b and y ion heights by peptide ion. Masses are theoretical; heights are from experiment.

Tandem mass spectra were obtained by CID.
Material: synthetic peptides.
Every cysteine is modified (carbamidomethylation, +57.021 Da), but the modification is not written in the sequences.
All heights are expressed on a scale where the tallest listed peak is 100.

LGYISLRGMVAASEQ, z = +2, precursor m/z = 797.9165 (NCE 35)
276.119 3 y2
334.176 3 b3
363.151 21 y3
434.188 14 y4
447.260 2 b4
505.225 34 y5
534.292 1 b5
574.790 2 y11²⁺
581.326 3 b11²⁺
604.294 20 y6
616.845 7 b12²⁺
631.332 4 y12²⁺
647.376 6 b6
660.361 5 b13²⁺
712.864 4 y13²⁺
724.882 35 b14²⁺
735.334 3 y7
741.375 4 y14²⁺
803.477 10 b7
860.499 4 b8
948.457 9 y9
991.539 35 b9
1061.541 7 y10
1090.608 100 b10
1148.573 16 y11
1161.645 46 b11
1232.682 84 b12
1261.657 2 y12
1319.714 22 b13
1448.757 25 b14

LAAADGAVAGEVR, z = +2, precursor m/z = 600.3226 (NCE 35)
175.119 3 y1
185.128 8 b2
256.166 12 b3
274.187 18 y2
315.682 1 y6²⁺
327.203 12 b4
403.230 11 y3
442.230 32 b5
460.251 86 y4
472.743 2 y10²⁺
499.251 12 b6
508.262 28 y11²⁺
531.289 100 y5
543.781 6 y12²⁺
570.288 34 b7
630.357 70 y6
669.357 60 b8
701.394 18 y7
740.394 47 b9
758.416 64 y8
797.415 8 b10
873.442 62 y9
926.458 17 b11
944.480 24 y10
1015.517 31 y11
1025.526 10 b12
1086.554 2 y12

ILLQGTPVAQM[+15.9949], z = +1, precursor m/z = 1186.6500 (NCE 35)
365.149 6 y3
468.318 3 b4
561.270 100 y5
626.387 6 b6
662.318 11 y6
719.339 21 y7
723.440 1 b7
822.508 25 b8
847.398 15 y8
893.545 27 b9
960.482 39 y9
1021.604 64 b10
1073.566 1 y10

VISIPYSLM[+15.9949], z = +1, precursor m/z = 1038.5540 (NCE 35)
366.169 2 y3
626.285 100 y5
673.392 3 b6
739.370 7 y6
760.424 3 b7
826.401 7 y7
873.508 3 b8